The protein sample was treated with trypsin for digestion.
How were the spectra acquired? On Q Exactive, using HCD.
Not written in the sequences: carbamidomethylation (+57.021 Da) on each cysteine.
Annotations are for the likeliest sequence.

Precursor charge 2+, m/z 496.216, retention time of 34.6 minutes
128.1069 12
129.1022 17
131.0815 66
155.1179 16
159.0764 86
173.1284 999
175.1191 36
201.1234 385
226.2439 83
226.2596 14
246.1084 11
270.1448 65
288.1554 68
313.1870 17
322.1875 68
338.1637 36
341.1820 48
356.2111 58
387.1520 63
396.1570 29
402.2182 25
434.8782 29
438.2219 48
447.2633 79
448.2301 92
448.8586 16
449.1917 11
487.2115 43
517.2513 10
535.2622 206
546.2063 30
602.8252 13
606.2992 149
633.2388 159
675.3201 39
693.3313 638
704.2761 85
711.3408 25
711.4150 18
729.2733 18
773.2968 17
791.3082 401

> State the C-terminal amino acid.
R = arginine.

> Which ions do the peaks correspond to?
131.0815,internal SA-CO
159.0764,internal SA
173.1284,a2
175.1191,y1
201.1234,b2
246.1084,internal SAS
270.1448,b3-H2O
288.1554,b3
322.1875,y2
341.1820,b4-H2O
387.1520,y7-H2O(2+)
396.1570,y7(2+)
448.2301,y4-H3PO4
487.2115,precursor-H2O(2+)
535.2622,y5-H3PO4
546.2063,y4
606.2992,y6-H3PO4
633.2388,y5
693.3313,y7-H3PO4
704.2761,y6
773.2968,y7-H2O
791.3082,y7

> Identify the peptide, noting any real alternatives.
SLSASGS[+79.9663]FR
Match confidence: confident

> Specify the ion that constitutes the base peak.
Ion a2 is the peak at m/z 173.1284: the first 2 residues (SL), charge 1+, minus CO.

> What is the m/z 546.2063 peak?
The ion observed at m/z 546.2063 is y4. It represents the last 4 residues (GSFR), charge 1+.